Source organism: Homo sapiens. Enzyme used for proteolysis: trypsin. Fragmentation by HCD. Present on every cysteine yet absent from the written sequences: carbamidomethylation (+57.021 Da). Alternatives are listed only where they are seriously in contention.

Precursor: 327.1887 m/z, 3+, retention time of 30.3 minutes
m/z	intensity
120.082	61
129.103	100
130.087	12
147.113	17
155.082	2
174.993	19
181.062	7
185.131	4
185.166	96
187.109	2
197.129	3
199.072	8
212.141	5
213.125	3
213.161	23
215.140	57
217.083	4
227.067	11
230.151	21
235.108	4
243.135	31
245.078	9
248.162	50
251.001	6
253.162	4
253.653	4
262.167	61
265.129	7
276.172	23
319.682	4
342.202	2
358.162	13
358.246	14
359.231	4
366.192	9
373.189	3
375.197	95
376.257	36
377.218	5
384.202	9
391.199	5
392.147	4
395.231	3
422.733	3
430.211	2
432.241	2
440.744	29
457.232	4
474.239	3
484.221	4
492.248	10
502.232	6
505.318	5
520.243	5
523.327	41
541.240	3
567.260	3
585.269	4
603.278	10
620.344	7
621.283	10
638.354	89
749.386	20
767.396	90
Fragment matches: 129.103 = y1-H2O | 185.166 = a2 | 375.197 = y6-H2O++ | 767.396 = y6 | 638.354 = y5 | 120.082 = Imm-F | 262.167 = y4++ | 215.140 = int. IE-CO | 248.162 = y2 | 523.327 = y4 | 376.257 = y3 | 243.135 = int. IE | 440.744 = y7++ | 213.161 = b2 | 276.172 = int. FK | 230.151 = y2-H2O | 749.386 = y6-H2O | 147.113 = y1 | 358.246 = y3-H2O | 358.162 = int. IED | 130.087 = y1-NH3 | 227.067 = int. ED-H2O | 492.248 = int. DFKT | 384.202 = y6++ | 245.078 = int. ED | 620.344 = y5-H2O | 520.243 = int. EDFK | 505.318 = y4-H2O | 391.199 = int. DFK | 377.218 = int. FKT | 319.682 = y5++ | 217.083 = int. ED-CO | 359.231 = y3-NH3 | 253.162 = y4-H2O++ | 392.147 = int. EDF | 253.653 = y4-NH3++ | 457.232 = b4 | 342.202 = b3
Proposed sequence: VIEDFKTK (secure)
PTMs: none; Elemental formula: C45H74N10O14; Precursor error: +5.8 ppm; Organism: Homo sapiens; Observed mass: 978.544 Da; Order taken from the database: none